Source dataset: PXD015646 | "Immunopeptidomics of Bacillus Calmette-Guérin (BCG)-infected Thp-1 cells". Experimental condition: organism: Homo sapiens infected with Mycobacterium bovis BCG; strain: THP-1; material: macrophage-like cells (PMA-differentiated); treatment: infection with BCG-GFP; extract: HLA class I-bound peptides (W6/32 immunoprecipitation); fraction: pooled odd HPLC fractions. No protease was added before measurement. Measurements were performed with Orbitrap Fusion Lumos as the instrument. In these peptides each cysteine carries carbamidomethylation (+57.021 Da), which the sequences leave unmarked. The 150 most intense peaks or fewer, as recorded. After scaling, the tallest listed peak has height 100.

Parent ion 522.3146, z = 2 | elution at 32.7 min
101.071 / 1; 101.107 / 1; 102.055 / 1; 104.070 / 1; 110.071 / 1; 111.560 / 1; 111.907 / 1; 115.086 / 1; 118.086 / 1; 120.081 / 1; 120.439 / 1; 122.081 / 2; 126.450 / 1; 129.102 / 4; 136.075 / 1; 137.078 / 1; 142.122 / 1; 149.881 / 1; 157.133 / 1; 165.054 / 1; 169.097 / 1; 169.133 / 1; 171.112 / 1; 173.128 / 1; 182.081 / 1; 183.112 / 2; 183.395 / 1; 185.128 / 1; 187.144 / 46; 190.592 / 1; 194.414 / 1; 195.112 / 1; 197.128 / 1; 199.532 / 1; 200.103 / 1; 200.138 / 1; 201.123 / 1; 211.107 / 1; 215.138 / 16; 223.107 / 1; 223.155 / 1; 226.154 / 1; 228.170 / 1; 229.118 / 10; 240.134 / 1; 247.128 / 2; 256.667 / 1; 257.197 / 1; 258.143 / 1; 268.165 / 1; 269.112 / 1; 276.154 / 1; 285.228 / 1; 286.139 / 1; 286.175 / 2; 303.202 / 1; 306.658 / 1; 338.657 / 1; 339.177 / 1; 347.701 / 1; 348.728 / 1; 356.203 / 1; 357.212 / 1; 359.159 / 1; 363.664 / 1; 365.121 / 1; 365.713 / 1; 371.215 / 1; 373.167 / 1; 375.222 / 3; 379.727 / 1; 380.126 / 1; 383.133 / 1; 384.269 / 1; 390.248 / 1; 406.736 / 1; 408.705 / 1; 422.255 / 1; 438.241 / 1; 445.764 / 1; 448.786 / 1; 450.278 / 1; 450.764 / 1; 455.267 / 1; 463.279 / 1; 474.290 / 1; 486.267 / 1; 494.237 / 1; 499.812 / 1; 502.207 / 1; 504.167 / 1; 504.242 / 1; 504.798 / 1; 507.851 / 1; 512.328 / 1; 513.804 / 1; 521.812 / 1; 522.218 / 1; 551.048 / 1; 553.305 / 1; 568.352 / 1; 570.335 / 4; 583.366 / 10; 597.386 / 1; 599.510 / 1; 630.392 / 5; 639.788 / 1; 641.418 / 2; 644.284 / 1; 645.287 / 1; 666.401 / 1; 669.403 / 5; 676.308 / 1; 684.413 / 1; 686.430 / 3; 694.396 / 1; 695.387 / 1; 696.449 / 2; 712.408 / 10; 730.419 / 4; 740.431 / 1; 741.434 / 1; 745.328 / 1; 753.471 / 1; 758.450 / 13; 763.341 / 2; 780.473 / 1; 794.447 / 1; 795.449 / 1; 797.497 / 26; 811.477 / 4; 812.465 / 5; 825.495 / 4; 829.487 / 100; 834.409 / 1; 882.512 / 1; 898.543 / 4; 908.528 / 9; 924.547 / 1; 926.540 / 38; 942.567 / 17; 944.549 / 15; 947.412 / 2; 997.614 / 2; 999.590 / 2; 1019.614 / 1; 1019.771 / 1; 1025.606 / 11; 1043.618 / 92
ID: TLAQRVKEV
Est. probability: 99%
Formula: C45H82N14O14
Calculated monoisotopic mass: 1042.6135 Da
Matched intensity: 79%
Cleavages seen: 8 of 8
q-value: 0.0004
Annotated peaks:
ion	m/z
y1	118.086
y2	247.128
y3	375.222
y4	474.290
y5	630.392
y6	758.450
y6^2+	379.727
y7	829.487
y8	942.567
b2	215.138
b3	286.175
b5	570.335
b6	669.403
b7	797.497
b8	926.540
y2-18	229.118
y3-18	357.212
y6-17^2+	371.215
y7-18	811.477
y7-17	812.465
y7-17^2+	406.736
y8-17^2+	463.279
b2-18	197.128
b3-18	268.165
b5-17	553.305
b7-17	780.473
b7-18^2+	390.248
b8-18	908.528
a2	187.144
a8	898.543
prec-17^2+	513.804
prec	1043.618
LA-28 internal	157.133
LA internal	185.128
AQ internal	200.103
VK internal	228.170
KE-18 internal	240.134
KE internal	258.143
AQR internal	356.203
RVK internal	384.269
QRVK internal	512.328
immonium Q	101.071
immonium K	101.107
immonium E	102.055